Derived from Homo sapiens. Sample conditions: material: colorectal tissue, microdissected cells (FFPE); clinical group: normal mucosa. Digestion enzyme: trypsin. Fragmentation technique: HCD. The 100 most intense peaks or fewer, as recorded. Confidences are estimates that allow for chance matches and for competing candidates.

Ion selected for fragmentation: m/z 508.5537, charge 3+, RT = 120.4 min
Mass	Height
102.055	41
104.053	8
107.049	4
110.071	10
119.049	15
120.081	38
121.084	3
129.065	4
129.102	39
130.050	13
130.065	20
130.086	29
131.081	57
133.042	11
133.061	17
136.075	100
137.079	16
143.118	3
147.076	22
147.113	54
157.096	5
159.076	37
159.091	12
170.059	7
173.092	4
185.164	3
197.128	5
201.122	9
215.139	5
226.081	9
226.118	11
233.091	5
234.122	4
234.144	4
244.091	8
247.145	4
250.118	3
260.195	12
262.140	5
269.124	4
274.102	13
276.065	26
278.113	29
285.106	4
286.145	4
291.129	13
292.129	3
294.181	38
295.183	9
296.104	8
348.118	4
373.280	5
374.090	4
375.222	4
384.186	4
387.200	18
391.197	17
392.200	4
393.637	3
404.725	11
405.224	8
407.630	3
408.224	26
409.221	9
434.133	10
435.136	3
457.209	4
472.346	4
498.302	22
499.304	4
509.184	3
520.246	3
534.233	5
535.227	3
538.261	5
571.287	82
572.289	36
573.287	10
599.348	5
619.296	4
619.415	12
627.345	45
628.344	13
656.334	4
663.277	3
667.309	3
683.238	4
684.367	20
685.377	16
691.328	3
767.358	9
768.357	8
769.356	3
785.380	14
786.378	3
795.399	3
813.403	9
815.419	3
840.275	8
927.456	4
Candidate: SADC[Carbamidomethyl]YNEIYNFK
Estimated confidence: high
Other possibilities: none close
Modified residues: carbamidomethylation on C4
Formula: C67H94N16O23S
Calculated mass: 1522.6398 Da
Precursor error: -0.4 ppm
Share of listed intensity explained: 60%
Taxon: Homo sapiens
Precursor neutral mass: 1522.639 Da
Order not fixed by the main ion series: S1-A2
Peak assignments: 147.113 = y1 | 294.181 = y2 | 408.224 = y3 | 571.287 = y4 | 286.145 = y4++ | 684.367 = y5 | 813.403 = y6 | 927.456 = y7 | 159.076 = b2 | 274.102 = b3 | 434.133 = b4 | 840.275 = b7 | 129.102 = y1-H2O | 130.086 = y1-NH3 | 391.197 = y3-NH3 | 795.399 = y6-H2O | 131.081 = a2 | 226.081 = internal NE-H2O | 244.091 = internal NE | 250.118 = internal YN-CO | 276.065 = internal DC[Carbamidomethyl] | 278.113 = internal YN | 538.261 = internal IYNF | 102.055 = immonium E | 120.081 = immonium F | 133.042 = immonium C(cam) | 136.075 = immonium Y | 121.084 = immonium F iso1 | 137.079 = immonium Y iso1 | 295.183 = y2 iso1 | 392.200 = y3-NH3 iso1 | 435.136 = b4 iso1 | 572.289 = y4 iso1